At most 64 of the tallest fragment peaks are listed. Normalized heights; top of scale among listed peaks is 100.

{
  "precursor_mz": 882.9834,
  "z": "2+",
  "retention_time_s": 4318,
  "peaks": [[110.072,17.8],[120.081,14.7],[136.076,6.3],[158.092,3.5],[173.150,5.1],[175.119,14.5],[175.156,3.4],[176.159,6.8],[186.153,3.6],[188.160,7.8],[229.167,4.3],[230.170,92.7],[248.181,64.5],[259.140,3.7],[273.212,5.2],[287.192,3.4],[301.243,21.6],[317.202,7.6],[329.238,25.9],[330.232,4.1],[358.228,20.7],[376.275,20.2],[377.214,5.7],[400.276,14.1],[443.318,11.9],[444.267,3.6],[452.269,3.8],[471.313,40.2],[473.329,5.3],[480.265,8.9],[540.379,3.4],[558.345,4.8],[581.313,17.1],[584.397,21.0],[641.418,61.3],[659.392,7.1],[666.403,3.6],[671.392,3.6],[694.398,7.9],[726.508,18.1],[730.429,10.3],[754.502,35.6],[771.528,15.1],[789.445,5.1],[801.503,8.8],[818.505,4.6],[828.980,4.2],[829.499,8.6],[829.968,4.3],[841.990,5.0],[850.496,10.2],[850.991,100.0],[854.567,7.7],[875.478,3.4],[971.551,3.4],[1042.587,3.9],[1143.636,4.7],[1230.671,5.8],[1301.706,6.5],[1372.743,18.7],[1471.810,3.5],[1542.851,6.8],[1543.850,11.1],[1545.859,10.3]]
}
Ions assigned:
158.092	y1-NH3
175.119	y1
230.170	whole tag
259.140	y2-NH3
301.243	a1
329.238	b1
377.214	y3
400.276	b2
443.318	a3
471.313	b3
558.345	b4
659.392	b5
730.429	b6
789.445	y7
801.503	a7
829.499	b7
850.991	precursor-CH4SO^2
971.551	y9-CH4SO
1042.587	y10-CH4SO
1143.636	y11-CH4SO
1230.671	y12-CH4SO
1301.706	y13-CH4SO
1372.743	y14-CH4SO
1471.810	b13-H2O
Peptide call: [+229.1629]-VAASTAVM[+15.9949]GLIETTR (very strong, 99%)
Modifications: a TMT 6/10/11-plex tag on the N-terminus and oxidation on M8
Chemical formula: C72[13C]4H134N19[15N]O25S
Monoisotopic mass: 1763.9654 Da
Mass error: -7.5 ppm
Backbone bonds with an ion: 10 of 14
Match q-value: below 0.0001
Protein match: Enoyl-CoA hydratase domain containing 2 (ECHDC2, A0A9L0TC76)
Protein positions: 186-200
Organism: Equus caballus
Precursor neutral mass: 1763.952 Da
Stretches of unproven order: G9-E12

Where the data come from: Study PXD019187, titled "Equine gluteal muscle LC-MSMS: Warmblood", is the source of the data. The sample was obtained from Equus caballus. Sample details: strain: Warmblood; material: gluteus medius muscle; mixed groups: myofibrillar myopathy and control horses in one TMT10 set; extract: RIPA buffer protein extract, tryptic peptides. Protease used: trypsin. Acquisition was done on Q Exactive HF.